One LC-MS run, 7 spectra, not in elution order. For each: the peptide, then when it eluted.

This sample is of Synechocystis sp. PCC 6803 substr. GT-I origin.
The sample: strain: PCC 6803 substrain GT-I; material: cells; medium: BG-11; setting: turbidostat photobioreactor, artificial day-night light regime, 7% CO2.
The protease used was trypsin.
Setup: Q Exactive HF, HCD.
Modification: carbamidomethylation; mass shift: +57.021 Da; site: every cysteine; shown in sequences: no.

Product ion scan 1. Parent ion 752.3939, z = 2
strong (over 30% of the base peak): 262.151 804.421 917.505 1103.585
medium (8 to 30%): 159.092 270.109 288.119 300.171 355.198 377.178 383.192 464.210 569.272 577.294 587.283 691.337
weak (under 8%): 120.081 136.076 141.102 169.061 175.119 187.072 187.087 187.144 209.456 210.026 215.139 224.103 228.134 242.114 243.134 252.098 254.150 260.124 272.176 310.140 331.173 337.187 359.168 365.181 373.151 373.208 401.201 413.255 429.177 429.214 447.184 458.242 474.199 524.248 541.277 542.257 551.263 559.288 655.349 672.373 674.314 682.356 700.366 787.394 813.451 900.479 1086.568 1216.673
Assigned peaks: 175.119 y1; 262.151 y2; 377.178 y3; 464.210 y4; 577.294 y5; 691.337 y6; 804.421 y7; 917.505 y8; 1103.585 y9; 1216.673 y10; 187.072 b2; 288.119 b3; 401.201 b4; 587.283 b5; 700.366 b6; 813.451 b7; 359.168 y3-18; 447.184 y4-17; 559.288 y5-18; 674.314 y6-17; 787.394 y7-17; 900.479 y8-17; 1086.568 y9-17; 169.061 b2-18; 270.109 b3-18; 383.192 b4-18; 569.272 b5-18; 682.356 b6-18; 260.124 a3; 373.208 a4; 672.373 a6; 187.144 internal TL-28; 215.139 internal TL; 228.134 internal LN; 272.176 internal LW-28; 300.171 internal LW; 413.255 internal LWI; 458.242 internal GTLW; 159.092 imm(W)
Candidates: {"EGTLWILNLSN(+0.98)SR": 0.99}
Elution time: 63.1 minutes

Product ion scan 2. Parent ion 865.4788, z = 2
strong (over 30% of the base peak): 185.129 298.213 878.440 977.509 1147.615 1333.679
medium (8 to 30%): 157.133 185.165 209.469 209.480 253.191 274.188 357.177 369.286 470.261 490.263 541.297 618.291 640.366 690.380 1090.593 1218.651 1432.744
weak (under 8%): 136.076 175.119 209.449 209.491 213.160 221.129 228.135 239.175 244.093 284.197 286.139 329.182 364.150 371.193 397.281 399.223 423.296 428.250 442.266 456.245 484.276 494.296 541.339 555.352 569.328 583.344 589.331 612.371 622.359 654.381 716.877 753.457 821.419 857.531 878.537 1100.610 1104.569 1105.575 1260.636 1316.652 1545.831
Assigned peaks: 175.119 y1; 274.188 y2; 490.263 y4; 589.331 y5; 690.380 y6; 821.419 y7; 878.440 y8; 977.509 y9; 1090.593 y10; 1147.615 y11; 1218.651 y12; 1333.679 y13; 1432.744 y14; 716.877 y14(2+); 1545.831 y15; 185.129 b2; 298.213 b3; 397.281 b4; 583.344 b6; 640.366 b7; 753.457 b8; 1316.652 y13-17; 494.296 b5-18; 622.359 b7-18; 157.133 a2; 369.286 a4; 555.352 a6; 612.371 a7; 185.165 internal LV-28; 213.160 internal LV; 244.093 internal N(+0.98)AG; 284.197 internal ALV; 286.139 internal VN(+0.98)A; 357.177 internal N(+0.98)AGI; 399.223 internal ALVN(+0.98)
Candidates: {"IALVN(+0.98)AGIVGMTVSEVR": 0.99}
Elution time: 60.3 minutes

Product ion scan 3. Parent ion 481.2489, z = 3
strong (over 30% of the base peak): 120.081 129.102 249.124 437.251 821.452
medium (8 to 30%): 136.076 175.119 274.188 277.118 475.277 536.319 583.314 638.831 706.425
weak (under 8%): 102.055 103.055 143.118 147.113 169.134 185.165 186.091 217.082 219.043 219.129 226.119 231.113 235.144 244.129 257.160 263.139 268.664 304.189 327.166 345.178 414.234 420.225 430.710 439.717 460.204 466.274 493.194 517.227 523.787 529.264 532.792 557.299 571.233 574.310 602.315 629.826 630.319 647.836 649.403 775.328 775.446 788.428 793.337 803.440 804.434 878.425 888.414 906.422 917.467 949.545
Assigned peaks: 175.119 y1; 274.188 y2; 437.251 y3; 219.129 y3(2+); 536.319 y4; 268.664 y4(2+); 649.403 y5; 706.425 y6; 821.452 y7; 949.545 y8; 475.277 y8(2+); 532.792 y9(2+); 583.314 y10(2+); 647.836 y11(2+); 277.118 b2; 493.194 b4; 793.337 b7; 906.422 b8; 257.160 y2-17; 420.225 y3-17; 523.787 y9-18(2+); 574.310 y10-18(2+); 638.831 y11-18(2+); 775.328 b7-18; 888.414 b8-18; 249.124 a2; 878.425 a8; 217.082 internal TD; 235.144 internal VY-28; 244.129 internal DK; 263.139 internal VY; 327.166 internal TDK-18; 345.178 internal TDK; 414.234 internal KN(+0.98)GL; 460.204 internal TDKN(+0.98); 102.055 imm(E); 120.081 imm(F); 136.076 imm(Y)
Candidates: {"FETDKN(+0.98)GLVYVR": 0.99}
Elution time: 34.3 minutes

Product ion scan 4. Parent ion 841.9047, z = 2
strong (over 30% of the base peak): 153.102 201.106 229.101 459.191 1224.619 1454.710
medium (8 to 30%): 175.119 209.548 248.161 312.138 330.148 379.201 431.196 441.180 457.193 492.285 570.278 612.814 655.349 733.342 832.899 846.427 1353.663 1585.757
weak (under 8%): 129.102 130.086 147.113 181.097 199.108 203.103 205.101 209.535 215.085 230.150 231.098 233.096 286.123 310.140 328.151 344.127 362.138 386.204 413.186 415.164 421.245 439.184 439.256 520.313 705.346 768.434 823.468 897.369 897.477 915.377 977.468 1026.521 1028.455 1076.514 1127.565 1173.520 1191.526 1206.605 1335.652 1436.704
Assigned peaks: 147.113 y1; 248.161 y2; 379.201 y3; 492.285 y4; 655.349 y5; 768.434 y6; 897.477 y7; 1026.521 y8; 1127.565 y9; 1224.619 y10; 612.814 y10(2+); 1353.663 y11; 1454.710 y12; 1585.757 y13; 229.101 b2; 330.148 b3; 459.191 b4; 915.377 b8; 1028.455 b9; 1191.526 b10; 129.102 y1-18; 130.086 y1-17; 230.150 y2-18; 1206.605 y10-18; 1335.652 y11-18; 1436.704 y12-18; 312.138 b3-18; 441.180 b4-18; 897.369 b8-18; 1173.520 b10-18; 201.106 a2; 431.196 a4; 832.899 prec-18(2+); 181.097 internal PT-18; 199.108 internal PT; 203.103 internal TE-28; 205.101 internal MT-28; 215.085 internal MT-18; 231.098 internal TE; 233.096 internal MT; 310.140 internal TEP-18; 328.151 internal TEP; 344.127 internal MTE-18; 362.138 internal MTE; 457.193 internal EPTE; 570.278 internal PTEEI; 733.342 internal PTEEIY
Candidates: {"PMTEPTEEIYLMTK": 0.99}
Elution time: 48.8 minutes

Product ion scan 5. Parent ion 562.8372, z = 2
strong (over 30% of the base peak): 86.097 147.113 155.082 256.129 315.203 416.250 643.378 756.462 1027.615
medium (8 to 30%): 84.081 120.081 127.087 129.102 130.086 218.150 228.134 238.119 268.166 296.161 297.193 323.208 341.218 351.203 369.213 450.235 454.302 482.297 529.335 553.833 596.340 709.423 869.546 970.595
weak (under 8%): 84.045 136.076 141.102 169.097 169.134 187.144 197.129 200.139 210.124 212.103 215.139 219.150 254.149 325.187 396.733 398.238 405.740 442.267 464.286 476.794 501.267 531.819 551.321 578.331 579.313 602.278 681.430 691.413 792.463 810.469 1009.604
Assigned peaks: 147.113 y1; 218.150 y2; 315.203 y3; 416.250 y4; 529.335 y5; 643.378 y6; 756.462 y7; 869.546 y8; 970.595 y9; 1027.615 y10; 155.082 b2; 256.129 b3; 369.213 b4; 482.297 b5; 596.340 b6; 709.423 b7; 810.469 b8; 129.102 y1-18; 130.086 y1-17; 200.139 y2-18; 297.193 y3-18; 398.238 y4-18; 476.794 y9-18(2+); 1009.604 y10-18; 238.119 b3-18; 351.203 b4-18; 464.286 b5-18; 578.331 b6-18; 579.313 b6-17; 691.413 b7-18; 792.463 b8-18; 127.087 a2; 228.134 a3; 341.218 a4; 454.302 a5; 681.430 a7; 553.833 prec-18(2+); 141.102 internal PA-28; 169.097 internal PA; 187.144 internal TL-28; 197.129 internal TL-18; 215.139 internal TL; 442.267 internal TLLN; 84.081 imm(K-17); 86.097 imm(L/I)
Candidates: {"PGTLLNITPAK": 0.99}
Elution time: 39.9 minutes

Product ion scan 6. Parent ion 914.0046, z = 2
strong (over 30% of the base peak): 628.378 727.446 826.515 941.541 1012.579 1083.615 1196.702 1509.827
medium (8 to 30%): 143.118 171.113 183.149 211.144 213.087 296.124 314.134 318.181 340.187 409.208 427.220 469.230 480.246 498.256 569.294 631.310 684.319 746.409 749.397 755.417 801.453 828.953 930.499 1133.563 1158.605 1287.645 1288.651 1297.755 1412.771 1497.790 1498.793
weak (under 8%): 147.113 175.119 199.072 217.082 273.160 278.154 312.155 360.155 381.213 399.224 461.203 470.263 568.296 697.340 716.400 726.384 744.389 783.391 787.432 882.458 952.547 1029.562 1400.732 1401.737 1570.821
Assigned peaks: 175.119 y1; 628.378 y6; 727.446 y7; 826.515 y8; 941.541 y9; 1012.579 y10; 1083.615 y11; 1196.702 y12; 1297.755 y13; 1412.771 y14; 1509.827 y15; 755.417 y15(2+); 828.953 y16(2+); 171.113 b2; 318.181 b3; 631.310 b6; 744.389 b7; 746.409 y15-18(2+); 726.384 b7-18; 143.118 a2; 716.400 a7; 199.072 internal N(+0.98)T-18; 213.087 internal PN(+0.98); 217.082 internal N(+0.98)T; 296.124 internal PN(+0.98)T-18; 314.134 internal PN(+0.98)T; 360.155 internal FPN(+0.98); 427.220 internal PN(+0.98)TL; 461.203 internal FPN(+0.98)T; 498.256 internal PN(+0.98)TLA; 569.294 internal PN(+0.98)TLAA
Candidates: {"GIFPN(+0.98)TLAADVVPATIAR": 0.99}
Elution time: 61.7 minutes

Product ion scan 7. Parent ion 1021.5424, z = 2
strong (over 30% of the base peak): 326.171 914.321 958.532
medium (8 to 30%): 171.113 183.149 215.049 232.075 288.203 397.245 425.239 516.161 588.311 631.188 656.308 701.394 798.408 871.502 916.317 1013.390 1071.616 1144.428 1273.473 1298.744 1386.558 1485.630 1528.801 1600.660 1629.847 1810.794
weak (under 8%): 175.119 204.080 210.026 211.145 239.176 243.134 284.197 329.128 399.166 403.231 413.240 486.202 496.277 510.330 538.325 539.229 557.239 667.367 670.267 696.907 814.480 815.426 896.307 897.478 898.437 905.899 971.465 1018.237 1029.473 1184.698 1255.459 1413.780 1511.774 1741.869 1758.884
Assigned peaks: 175.119 y1; 288.203 y2; 403.231 y3; 588.311 y5; 701.394 y6; 814.480 y7; 871.502 y8; 958.532 y9; 1071.616 y10; 1184.698 y11; 1298.744 y12; 1413.780 y13; 1528.801 y14; 1629.847 y15; 815.426 y15(2+); 1758.884 y16; 171.113 b2; 284.197 b3; 413.240 b4; 971.465 b9; 1741.869 y16-17; 496.277 b5-18
Candidates: {"VAIETN(+0.98)DNLLSGLLGQDLR": 0.99}
Elution time: 67.8 minutes